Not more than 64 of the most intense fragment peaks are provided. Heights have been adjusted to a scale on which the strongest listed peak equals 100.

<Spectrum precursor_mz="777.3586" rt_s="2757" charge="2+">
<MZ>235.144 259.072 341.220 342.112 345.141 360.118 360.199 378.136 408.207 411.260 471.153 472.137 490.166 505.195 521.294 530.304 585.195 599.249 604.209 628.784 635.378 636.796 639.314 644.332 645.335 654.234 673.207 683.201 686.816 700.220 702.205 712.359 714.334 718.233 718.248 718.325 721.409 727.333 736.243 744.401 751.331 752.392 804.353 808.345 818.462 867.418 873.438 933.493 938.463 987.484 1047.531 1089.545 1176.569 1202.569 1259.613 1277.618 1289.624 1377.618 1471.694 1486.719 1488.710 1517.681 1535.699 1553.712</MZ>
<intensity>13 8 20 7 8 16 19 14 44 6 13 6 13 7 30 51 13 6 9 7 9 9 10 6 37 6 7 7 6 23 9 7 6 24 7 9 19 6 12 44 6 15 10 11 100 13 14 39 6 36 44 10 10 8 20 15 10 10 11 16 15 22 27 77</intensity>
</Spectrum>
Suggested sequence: EM(+15.99)TENDPSLLSSSK
How sure: firm, 99%
Alternative assignments: none close
Mods: oxidation on M2
Formula: C62H104N16O28S
Monoisotopic mass: 1552.6927 Da
Precursor error: +6.4 ppm
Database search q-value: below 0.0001
Protein: Uncharacterized zinc transporter P8A3.03 (SPAP8A3.03, Q9UT11)
Residues: 56-69
Precursor neutral mass: 1552.703 Da
Residues the ladder does not order: E1-M2, S8-L9, S11-K14
Peak identities: 408.207 y4, 521.294 y5, 721.409 y7, 818.462 y8, 933.493 y9, 1047.531 y10, 1176.569 y11, 1277.618 y12, 639.314 y12++, 378.136 b3, 736.243 b6, 1259.613 y12-H2O, 259.072 b2-H2O, 360.118 b3-H2O, 718.233 b6-H2O, 345.141 internal TEN, 411.260 internal PSLL

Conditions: The sample was obtained from Schizosaccharomyces pombe 927. Sample details: material: mitochondria; extract: anti-cMyc immunoprecipitate. The sample was digested using trypsin. Note that the instrument was timsTOF Pro.